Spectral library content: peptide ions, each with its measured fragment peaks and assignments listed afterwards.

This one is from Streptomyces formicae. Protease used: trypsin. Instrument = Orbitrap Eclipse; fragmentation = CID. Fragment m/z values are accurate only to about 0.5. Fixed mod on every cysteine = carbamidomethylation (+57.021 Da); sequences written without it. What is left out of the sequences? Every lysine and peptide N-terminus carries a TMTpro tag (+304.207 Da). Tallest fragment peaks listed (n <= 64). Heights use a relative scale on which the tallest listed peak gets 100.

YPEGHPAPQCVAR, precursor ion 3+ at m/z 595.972
356.1 (7.6)
357.0 (9.5)
358.1 (11.2)
365.6 (22.3) "y6++"
366.1 (17.8)
419.3 (9.8)
430.7 (54.2)
431.3 (22.1)
431.7 (7.1)
444.7 (67.4) "b5++"
445.2 (34.2)
445.8 (6.6)
449.7 (32.9)
450.2 (33.3) "y8++"
450.7 (7.2)
451.3 (7.9)
468.3 (12.5) "b1+"
493.3 (8.8) "b6++"
528.8 (33.3) "b7++"
529.3 (29.5)
529.8 (11.9)
543.7 (12.0)
546.8 (32.0) "y10++"
547.3 (25.3)
547.7 (13.1)
561.3 (59.1)
562.2 (18.3)
563.2 (11.7)
565.4 (21.7) "b2+"
566.3 (9.6) "b2+ isotope"
569.7 (8.2)
570.2 (11.3)
574.5 (7.5)
578.4 (100.0)
582.0 (31.7)
584.9 (14.9)
587.3 (40.9)
590.4 (13.8)
611.7 (8.7)
664.4 (6.4)
694.4 (35.7) "b3+"
695.3 (19.7) "b3+ isotope"
730.3 (50.9) "y6+"
731.4 (30.3) "y6+ isotope"
732.3 (7.2)
751.4 (52.5) "b4+"
752.4 (22.6) "b4+ isotope"
801.4 (11.1) "y7+"
806.8 (7.9)
813.8 (9.9)
814.3 (11.5)
814.9 (8.0)
815.4 (17.3)
815.9 (9.9)
816.5 (11.7)
888.5 (32.7) "b5+"
889.4 (25.0)
898.4 (83.2) "y8+"
899.5 (77.6)
900.4 (18.7)
1031.5 (6.7)
1034.5 (9.2)
1035.5 (7.8)
1036.5 (6.8)
Posterior probability: 99%

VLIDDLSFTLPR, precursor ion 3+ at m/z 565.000
272.1 (15.8) "y2+"
328.1 (5.4)
368.2 (8.9) "y3-NH3+"
385.2 (18.4) "y3+"
394.2 (4.4)
395.3 (6.7)
417.7 (4.7)
418.3 (7.9)
430.8 (3.8)
451.2 (6.4)
452.3 (7.7)
472.2 (3.5)
472.8 (37.6)
473.3 (21.8)
477.0 (4.2)
478.7 (4.7)
486.3 (24.5) "y4+"
487.2 (24.6) "b6++"
487.8 (8.3)
491.3 (13.0)
491.8 (4.3)
494.2 (6.3)
505.4 (20.6)
515.3 (11.7)
515.8 (7.3)
521.4 (5.6)
521.9 (7.4) "b7-H2O++"
522.5 (6.5)
528.9 (8.8)
529.3 (100.0)
529.8 (36.4)
530.2 (7.1)
530.8 (29.2)
531.3 (9.5)
537.3 (10.1)
547.2 (34.7)
548.2 (10.5)
553.1 (13.4)
555.8 (27.6)
556.3 (16.4)
595.3 (14.0)
595.8 (8.0)
604.4 (14.1) "b8++"
630.3 (5.2) "b3+"
633.4 (21.5) "y5+"
634.5 (4.5) "y5+ isotope"
645.7 (5.3)
654.8 (18.3) "b9++"
655.4 (14.0)
702.6 (47.1) "b10-H2O++"
711.4 (8.2) "b10++"
712.9 (8.6)
720.5 (22.8) "y6+"
721.2 (4.5)
734.5 (10.4)
735.4 (10.2)
801.6 (6.9)
834.5 (4.0)
860.5 (19.3) "b5+"
861.5 (4.8) "b5+ isotope"
880.5 (4.9)
944.5 (18.3)
945.6 (6.1)
1042.7 (5.6) "b7-H2O+"
Posterior probability: 99%

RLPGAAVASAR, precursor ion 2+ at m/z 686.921
419.3 (4.5)
431.1 (1.9)
432.2 (1.6)
451.3 (2.1)
461.3 (11.7) "b1+"
471.2 (1.6)
485.3 (2.0)
520.8 (4.3)
546.4 (1.6) "a2+"
557.4 (2.5)
562.1 (1.9)
563.3 (1.9)
564.3 (6.8)
574.4 (4.4)
589.7 (2.6)
591.0 (4.3)
599.3 (1.4)
599.8 (5.1)
608.8 (7.5)
626.7 (2.5)
629.5 (2.9)
631.1 (2.8)
651.3 (2.8)
651.7 (18.4)
652.1 (14.0)
653.9 (8.4)
654.9 (36.3)
657.0 (31.6)
657.6 (6.0)
660.2 (3.5)
660.9 (2.3)
662.9 (3.2)
666.0 (12.7)
669.0 (24.6)
669.7 (3.4)
672.0 (7.4)
677.9 (18.1) "p-H2O++"
678.5 (100.0)
704.7 (3.7)
705.1 (1.6)
782.7 (1.5)
799.5 (12.6) "b5+ or y9+"
912.5 (15.6) "y10+"
913.0 (2.1)
913.5 (2.7)
952.5 (1.5)
969.7 (2.3) "b7+"
1040.6 (1.8)
1126.8 (1.5)
1127.7 (2.8) "b9+"
1155.6 (1.6)
1170.8 (4.2) "a10+"
1195.7 (5.1)
1197.8 (2.4)
1198.7 (14.9) "b10+"
1199.7 (5.3) "b10+ isotope"
1200.9 (1.4)
1201.5 (1.6)
1201.8 (3.1)
1212.6 (2.2)
1215.7 (4.8)
1216.8 (8.3)
1217.7 (4.1)
1218.7 (3.5)
Posterior probability: 99%

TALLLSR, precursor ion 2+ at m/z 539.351
175.1 (5.3) "y1+"
230.2 (2.9)
245.1 (3.4) "y2-NH3+"
358.2 (2.1) "y3-NH3+"
362.2 (1.1)
375.3 (1.8) "y3+"
406.2 (4.3) "b1+"
452.2 (2.0)
477.2 (1.1)
488.8 (1.8)
490.1 (2.8)
511.3 (1.1)
513.3 (1.2)
515.3 (1.4)
517.3 (3.1)
517.8 (1.8)
521.4 (4.6)
522.2 (1.2)
524.8 (1.2)
526.5 (1.2)
530.4 (24.9) "p-H2O++"
530.9 (1.1)
531.5 (2.0)
572.3 (1.0)
590.4 (9.1) "b3+"
672.4 (6.2) "y6+"
702.6 (1.1)
703.5 (17.5) "b4+"
773.3 (2.6)
816.5 (15.1) "b5+"
848.5 (10.7)
848.9 (1.5)
875.6 (1.0)
885.6 (1.9)
902.5 (1.8)
903.6 (11.4) "b6+"
904.3 (1.7)
905.6 (1.2)
917.5 (1.9)
918.5 (4.5)
919.6 (4.6)
920.6 (2.4)
921.6 (52.8)
922.6 (100.0)
923.6 (12.9)
924.0 (1.1)
947.5 (1.1)
949.6 (3.1)
950.6 (4.6)
Posterior probability: 99%